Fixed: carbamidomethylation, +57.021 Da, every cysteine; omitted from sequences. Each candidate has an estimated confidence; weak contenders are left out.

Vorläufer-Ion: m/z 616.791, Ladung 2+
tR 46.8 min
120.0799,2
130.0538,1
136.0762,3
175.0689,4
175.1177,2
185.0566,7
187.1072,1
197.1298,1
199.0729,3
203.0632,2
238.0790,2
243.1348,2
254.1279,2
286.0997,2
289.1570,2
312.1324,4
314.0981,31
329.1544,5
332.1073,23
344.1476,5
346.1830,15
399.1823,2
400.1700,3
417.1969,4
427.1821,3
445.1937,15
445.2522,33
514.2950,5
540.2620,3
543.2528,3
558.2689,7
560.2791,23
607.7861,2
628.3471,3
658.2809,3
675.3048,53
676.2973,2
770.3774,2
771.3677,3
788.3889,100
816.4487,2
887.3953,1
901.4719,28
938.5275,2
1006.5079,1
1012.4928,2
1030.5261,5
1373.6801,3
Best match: DSEILDDVGNR
Conf.: 99%
Modified residues: none; Measured neutral mass: 1231.567 Da
Interpreted peaks: y1 at 175.1177; y2 at 289.1570; y3 at 346.1830; y4 at 445.2522; y5 at 560.2791; y6 at 675.3048; y7 at 788.3889; y8 at 901.4719; y9 at 1030.5261; b2 at 203.0632; b3 at 332.1073; b4 at 445.1937; b5 at 558.2689; b8 at 887.3953; y3-NH3 at 329.1544; y5-NH3 at 543.2528; y6-NH3 at 658.2809; y7-H2O at 770.3774; y7-NH3 at 771.3677; y9-H2O at 1012.4928; b2-H2O at 185.0566; b3-H2O at 314.0981; b4-H2O at 427.1821; b5-H2O at 540.2620; a2 at 175.0689; a4 at 417.1969; p-H2O^2 at 607.7861; int EI at 243.1348; int LDD at 344.1476

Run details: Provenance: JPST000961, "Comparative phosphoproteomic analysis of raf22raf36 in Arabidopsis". Organism: Arabidopsis thaliana. The study examines how the Raf-like kinases Raf36 and Raf22, which act downstream of SnRK2 kinases, shape abscisic acid (ABA) signalling in Arabidopsis. Phosphoproteomes of wild-type and raf22raf36-1 double mutant plants were compared to find proteins phosphorylated downstream of these kinases. Peptides were produced with trypsin as the protease. Instrument | TripleTOF 5600.